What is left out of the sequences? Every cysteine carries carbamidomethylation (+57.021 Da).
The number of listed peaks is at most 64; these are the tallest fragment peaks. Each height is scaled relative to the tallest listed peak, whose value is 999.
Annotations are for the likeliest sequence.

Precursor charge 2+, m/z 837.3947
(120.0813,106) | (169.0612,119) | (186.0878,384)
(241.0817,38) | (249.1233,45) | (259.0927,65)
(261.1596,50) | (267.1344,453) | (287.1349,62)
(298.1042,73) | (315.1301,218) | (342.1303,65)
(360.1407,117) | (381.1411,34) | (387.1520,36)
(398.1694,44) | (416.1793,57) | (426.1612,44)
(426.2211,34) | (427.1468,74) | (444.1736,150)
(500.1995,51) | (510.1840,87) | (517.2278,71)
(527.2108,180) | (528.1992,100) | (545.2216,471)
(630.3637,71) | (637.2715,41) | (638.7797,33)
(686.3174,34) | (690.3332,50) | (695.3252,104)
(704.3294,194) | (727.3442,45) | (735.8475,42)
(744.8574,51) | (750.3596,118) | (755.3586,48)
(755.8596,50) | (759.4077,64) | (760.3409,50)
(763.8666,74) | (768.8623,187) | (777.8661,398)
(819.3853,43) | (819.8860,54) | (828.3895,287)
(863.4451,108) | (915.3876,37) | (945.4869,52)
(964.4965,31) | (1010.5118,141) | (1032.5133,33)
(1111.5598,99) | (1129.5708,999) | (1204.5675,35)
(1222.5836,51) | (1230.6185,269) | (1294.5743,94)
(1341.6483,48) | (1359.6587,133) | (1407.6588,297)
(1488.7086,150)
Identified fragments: 267.1344 -> y2; 630.3637 -> y5; 759.4077 -> y6; 945.4869 -> y7; 1032.5133 -> y8; 1129.5708 -> y9; 1230.6185 -> y10; 1359.6587 -> y11; 1488.7086 -> y12; 744.8574 -> y12^2+; 186.0878 -> b2; 315.1301 -> b3; 444.1736 -> b4; 545.2216 -> b5; 915.3876 -> b8; 1294.5743 -> b11; 1407.6588 -> b12; 704.3294 -> b12^2+; 777.8661 -> b13^2+; 249.1233 -> y2-H2O; 1111.5598 -> y9-H2O; 1341.6483 -> y11-H2O; 735.8475 -> y12-H2O^2+; 169.0612 -> b2-NH3; 298.1042 -> b3-NH3; 426.1612 -> b4-H2O; 427.1468 -> b4-NH3; 527.2108 -> b5-H2O; 528.1992 -> b5-NH3; 638.7797 -> b11-H2O^2+; 695.3252 -> b12-H2O^2+; 768.8623 -> b13-H2O^2+; 287.1349 -> a3; 416.1793 -> a4; 517.2278 -> a5; 828.3895 -> precursor-H2O^2+; 241.0817 -> internal EE-H2O; 259.0927 -> internal EE; 261.1596 -> internal LF; 342.1303 -> internal EET-H2O; 360.1407 -> internal EET; 387.1520 -> internal QEE; 637.2715 -> internal PSWEH; 750.3596 -> internal PSWEHI; 120.0813 -> imm(F)
Candidate sequences:
1) GQEETPSWEHILFT [99%]
Chemical formula: C76H108N18O25; Intensity explained: 86%; Cleavages seen: 11 of 13; Protein's organism: Homo sapiens; Measured neutral mass: 1672.775 Da; Stretches of unproven order: G1-Q2, H10-I11

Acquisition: The sample was obtained from Homo sapiens. Method used for fragmentation: HCD.